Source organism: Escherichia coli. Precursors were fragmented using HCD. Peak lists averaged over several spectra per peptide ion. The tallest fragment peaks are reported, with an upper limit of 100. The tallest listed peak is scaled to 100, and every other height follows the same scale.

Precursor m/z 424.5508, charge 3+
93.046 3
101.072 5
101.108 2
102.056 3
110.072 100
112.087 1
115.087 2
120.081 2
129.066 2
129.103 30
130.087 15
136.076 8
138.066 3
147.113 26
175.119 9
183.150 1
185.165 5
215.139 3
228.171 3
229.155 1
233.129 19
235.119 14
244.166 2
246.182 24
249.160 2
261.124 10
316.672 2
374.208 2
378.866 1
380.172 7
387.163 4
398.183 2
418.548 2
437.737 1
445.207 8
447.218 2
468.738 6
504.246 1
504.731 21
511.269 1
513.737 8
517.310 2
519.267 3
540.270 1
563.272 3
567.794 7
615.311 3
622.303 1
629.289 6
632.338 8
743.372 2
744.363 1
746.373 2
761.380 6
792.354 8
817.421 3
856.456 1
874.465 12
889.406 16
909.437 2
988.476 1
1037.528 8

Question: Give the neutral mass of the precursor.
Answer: Computed: 1270.631 Da. Method: (m/z − 1.00728) × 3.

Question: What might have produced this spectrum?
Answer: {"HPYLEDRDVK": "very high, 99%"}

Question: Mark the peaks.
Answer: 101.108 imm. K, 102.056 imm. E, 110.072 imm. H, 112.087 imm. R-17, 129.103 y1-18, 130.087 y1-17, 136.076 imm. Y, 147.113 y1, 228.171 y2-18, 229.155 y2-17, 233.129 internal-PY-28, 235.119 b2, 246.182 y2, 261.124 internal-PY, 316.672 y5^2+, 374.208 internal-PYL, 378.866 y9^3+, 380.172 b3-18, 387.163 internal-DRD, 398.183 b3, 418.548 parent-18^3+, 437.737 y7^2+, 447.218 b7-18^2+, 504.731 b8-18^2+, 511.269 b4, 513.737 b8^2+, 517.310 y4, 519.267 y8^2+, 563.272 b9^2+, 567.794 y9^2+, 615.311 y5-17, 622.303 b5-18, 632.338 y5, 743.372 y6-18, 761.380 y6, 856.456 y7-18, 874.465 y7, 1037.528 y8